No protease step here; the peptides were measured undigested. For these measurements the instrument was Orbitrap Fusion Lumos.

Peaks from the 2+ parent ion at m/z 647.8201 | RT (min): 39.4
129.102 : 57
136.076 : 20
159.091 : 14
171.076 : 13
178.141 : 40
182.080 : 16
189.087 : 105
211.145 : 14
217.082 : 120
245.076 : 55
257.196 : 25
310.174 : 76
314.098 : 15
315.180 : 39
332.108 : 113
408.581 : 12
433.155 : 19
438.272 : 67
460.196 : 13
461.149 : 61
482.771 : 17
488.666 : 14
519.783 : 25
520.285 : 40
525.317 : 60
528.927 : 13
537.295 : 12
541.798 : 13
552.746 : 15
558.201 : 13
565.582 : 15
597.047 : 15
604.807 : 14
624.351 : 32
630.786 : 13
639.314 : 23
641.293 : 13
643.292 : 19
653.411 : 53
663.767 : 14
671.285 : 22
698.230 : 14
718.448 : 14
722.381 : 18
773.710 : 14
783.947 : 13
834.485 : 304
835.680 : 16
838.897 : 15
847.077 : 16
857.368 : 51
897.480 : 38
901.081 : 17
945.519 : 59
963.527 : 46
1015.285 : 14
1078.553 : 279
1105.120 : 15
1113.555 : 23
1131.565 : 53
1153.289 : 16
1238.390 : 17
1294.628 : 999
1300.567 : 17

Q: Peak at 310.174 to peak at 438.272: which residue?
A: The spacing of 128.098 matches lysine (K), whose residue mass is 128.095.

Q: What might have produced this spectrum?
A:
#1 SEDEPLWKKY, 99%

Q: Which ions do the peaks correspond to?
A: y1 = 182.080; y2 = 310.174; y3 = 438.272; y4 = 624.351; y6 = 834.485; y7 = 963.527; y8 = 1078.553; b2 = 217.082; b3 = 332.108; b4 = 461.149; b5 = 558.201; b6 = 671.285; b7 = 857.368; b9 = 1113.555; y7-H2O = 945.519; b3-H2O = 314.098; a2 = 189.087; a4 = 433.155; a6 = 643.292; prec = 1294.628; int(PL) = 211.145; int(ED) = 245.076; int(KK) = 257.196; int(WK) = 315.180; int(PLWK) = 525.317; int(PLWKK) = 653.411; imm Y = 136.076; imm W = 159.091

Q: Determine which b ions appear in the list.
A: b2, b3, b4, b5, b6, b7 and b9.

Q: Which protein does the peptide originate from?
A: Calcium-transporting ATPase type 2C member 1 (ATP2C1, P98194), residues 66 to 75.